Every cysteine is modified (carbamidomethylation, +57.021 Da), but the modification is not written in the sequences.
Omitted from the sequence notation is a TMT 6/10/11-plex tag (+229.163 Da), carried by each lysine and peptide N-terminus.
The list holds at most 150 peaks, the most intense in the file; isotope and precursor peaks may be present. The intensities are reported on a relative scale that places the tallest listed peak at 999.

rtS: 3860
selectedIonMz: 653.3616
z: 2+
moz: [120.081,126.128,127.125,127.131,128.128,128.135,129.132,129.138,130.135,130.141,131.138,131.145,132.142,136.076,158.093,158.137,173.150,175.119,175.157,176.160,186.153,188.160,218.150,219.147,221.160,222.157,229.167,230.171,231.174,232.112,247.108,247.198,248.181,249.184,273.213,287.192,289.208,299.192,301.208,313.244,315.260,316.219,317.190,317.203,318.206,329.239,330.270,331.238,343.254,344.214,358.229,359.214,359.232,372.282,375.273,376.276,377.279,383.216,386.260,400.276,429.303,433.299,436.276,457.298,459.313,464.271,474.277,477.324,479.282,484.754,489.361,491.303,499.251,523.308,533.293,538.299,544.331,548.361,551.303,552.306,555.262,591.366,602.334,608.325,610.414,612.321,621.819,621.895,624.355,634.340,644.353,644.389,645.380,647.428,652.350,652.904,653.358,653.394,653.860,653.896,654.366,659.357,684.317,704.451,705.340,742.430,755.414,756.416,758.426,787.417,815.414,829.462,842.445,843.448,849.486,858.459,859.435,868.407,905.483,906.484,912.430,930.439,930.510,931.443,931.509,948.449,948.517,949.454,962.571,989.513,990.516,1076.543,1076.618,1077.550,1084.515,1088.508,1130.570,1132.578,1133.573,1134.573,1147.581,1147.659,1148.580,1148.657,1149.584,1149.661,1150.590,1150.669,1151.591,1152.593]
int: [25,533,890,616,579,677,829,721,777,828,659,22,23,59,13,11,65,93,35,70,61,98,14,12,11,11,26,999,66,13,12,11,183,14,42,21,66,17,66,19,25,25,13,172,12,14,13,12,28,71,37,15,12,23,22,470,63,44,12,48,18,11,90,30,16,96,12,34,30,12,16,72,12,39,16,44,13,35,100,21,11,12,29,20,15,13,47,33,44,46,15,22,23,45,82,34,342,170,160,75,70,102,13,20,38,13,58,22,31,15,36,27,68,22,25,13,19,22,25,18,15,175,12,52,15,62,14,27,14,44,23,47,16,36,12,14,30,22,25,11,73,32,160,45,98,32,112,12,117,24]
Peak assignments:
120.08	Imm-F
126.13	tag reporter
127.13	tag reporter
127.13	tag reporter
128.13	tag reporter
128.14	tag reporter
129.13	tag reporter
129.14	tag reporter
130.14	tag reporter
130.14	tag reporter
131.14	tag reporter
131.15	tag reporter
132.14	tag reporter 13C
136.08	Imm-Y
230.17	cleaved tag
231.17	cleaved tag 13C
289.21	a1
317.20	b1
318.21	b1 13C
376.28	y1
377.28	y1 13C
436.28	a2
464.27	b2
474.28	y2-17
491.30	y2
523.31	a3
533.29	b3-18
551.30	b3
552.31	b3 13C
634.34	b4-18
644.35	parent-18^2
653.36	parent^2
653.86	parent^2 13C
654.37	parent^2 13C2
755.41	y4
756.42	y4 13C
787.42	a5
815.41	b5
842.45	y5
843.45	y5 13C
912.43	b6-18
930.44	b6
931.44	b6 13C
989.51	y6
990.52	y6 13C
Top candidate: SFSTYDK
Certainty: probable
Other contenders: nothing close
Modifications: only the fixed ones; Chemical formula: C54[13C]8H94N10[15N]2O18; Calculated mass: 1304.7018 Da; Error: +5.2 ppm; Explained intensity: 74%; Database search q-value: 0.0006; Protein: Tenascin (Tnc, Q80YX1); Order not shown by the fragments: T4-Y5
Probably co-isolated: NLSDVATK (2+), giving b2 457.30, y2 477.32, b3 544.33, y3 548.36, y4 647.43, b4 659.36, b5 758.43, b6 829.46, y6 849.49, b7 930.51, y7 962.57

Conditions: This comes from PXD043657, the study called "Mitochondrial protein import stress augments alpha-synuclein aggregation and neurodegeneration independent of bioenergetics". Source species: Mus musculus. Conditions of this sample: material: spinal cord, Triton X-100 insoluble fraction; extract: 0.5% Triton X-100 insoluble fraction. Proteins were subjected to digestion with trypsin. Spectra were acquired on Orbitrap Fusion Lumos.